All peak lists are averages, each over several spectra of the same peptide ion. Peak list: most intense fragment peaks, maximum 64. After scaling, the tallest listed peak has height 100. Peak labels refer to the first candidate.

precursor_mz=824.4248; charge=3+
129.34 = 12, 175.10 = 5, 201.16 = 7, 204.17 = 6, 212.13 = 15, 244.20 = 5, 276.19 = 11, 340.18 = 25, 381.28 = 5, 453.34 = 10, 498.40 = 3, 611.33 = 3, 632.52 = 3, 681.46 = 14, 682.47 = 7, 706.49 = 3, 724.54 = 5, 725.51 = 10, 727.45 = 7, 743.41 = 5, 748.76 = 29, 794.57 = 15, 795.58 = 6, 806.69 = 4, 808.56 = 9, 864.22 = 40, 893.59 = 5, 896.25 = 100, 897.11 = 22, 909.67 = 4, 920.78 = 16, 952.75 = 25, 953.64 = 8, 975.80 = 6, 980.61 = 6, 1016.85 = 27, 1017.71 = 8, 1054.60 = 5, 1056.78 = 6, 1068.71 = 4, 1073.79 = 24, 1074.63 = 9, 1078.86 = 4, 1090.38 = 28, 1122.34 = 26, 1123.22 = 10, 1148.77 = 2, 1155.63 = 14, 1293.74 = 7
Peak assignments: 175.10 y_1 | 201.16 a_2 | 276.19 y_2 | 681.46 y_5 or b_6 | 748.76 y_19^3 | 794.57 y_6 | 795.58 y_6+i | 893.59 y_7 | 896.25 y_15^2 or b_16^2 | 952.75 y_16^2 or b_17^2 | 980.61 y_8 | 1016.85 y_17^2 | 1073.79 y_18^2 | 1122.34 y_19^2 | 1293.74 y_11
Rank 1: IDPNQIPRPM[Oxidation]PESSVIIYETR
Conf.: 99%
PTMs: oxidation on M10
Theoretical neutral mass: 2470.2526 Da
Explained intensity: 49%

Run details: The biological source of the sample is Zea mays. Dissociation method: HCD. Fragment m/z values are accurate only to about 0.5.